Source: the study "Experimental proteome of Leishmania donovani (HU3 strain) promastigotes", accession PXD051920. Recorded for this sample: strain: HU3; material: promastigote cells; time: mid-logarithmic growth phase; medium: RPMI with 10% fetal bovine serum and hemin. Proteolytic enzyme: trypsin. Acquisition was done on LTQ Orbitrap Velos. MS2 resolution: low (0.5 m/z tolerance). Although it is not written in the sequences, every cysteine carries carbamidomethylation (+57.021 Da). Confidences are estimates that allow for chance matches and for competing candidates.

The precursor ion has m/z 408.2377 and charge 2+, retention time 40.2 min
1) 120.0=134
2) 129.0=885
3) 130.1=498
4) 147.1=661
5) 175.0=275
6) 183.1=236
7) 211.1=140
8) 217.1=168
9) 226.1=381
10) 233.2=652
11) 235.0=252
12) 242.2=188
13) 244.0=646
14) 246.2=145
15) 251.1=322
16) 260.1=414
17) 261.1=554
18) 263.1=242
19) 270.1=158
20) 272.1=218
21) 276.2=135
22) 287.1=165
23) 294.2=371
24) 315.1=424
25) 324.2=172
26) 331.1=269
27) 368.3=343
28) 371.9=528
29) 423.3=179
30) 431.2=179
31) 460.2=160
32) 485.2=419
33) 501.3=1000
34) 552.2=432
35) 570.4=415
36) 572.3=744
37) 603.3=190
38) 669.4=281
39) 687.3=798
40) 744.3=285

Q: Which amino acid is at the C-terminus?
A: Lysine, symbol K.

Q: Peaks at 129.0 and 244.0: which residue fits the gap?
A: That is a gap of 115.0, so it matches aspartate (D) (residue mass 115.0).

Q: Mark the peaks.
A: y(1)+ at 147.1 | y(2)+ at 260.1 | y(3)+ at 331.1 | y(5)+ at 501.3 | y(5)++ at 251.1 | y(6)+ at 572.3 | y(7)+ at 687.3 | y(8)+ at 744.3 | b(2)+ at 129.0 | b(3)+ at 244.0 | b(4)+ at 315.1 | b(6)+ at 485.2 | y(2)-H2O+ at 242.2 | b(3)-H2O+ at 226.1 | a(4)+ or y(6)++ at 287.1 | b(8)+ or y(7)-H2O+ at 669.4

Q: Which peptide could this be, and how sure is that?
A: AGDAVAALK - near certain

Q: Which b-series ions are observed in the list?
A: b2, b3, b4 and b6.

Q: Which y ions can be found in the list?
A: y1, y2, y3, y5, y6, y7 and y8.

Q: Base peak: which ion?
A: Ion: y(5)+. m/z: 501.3. Corresponds to the last 5 residues (VAALK), charge 1+.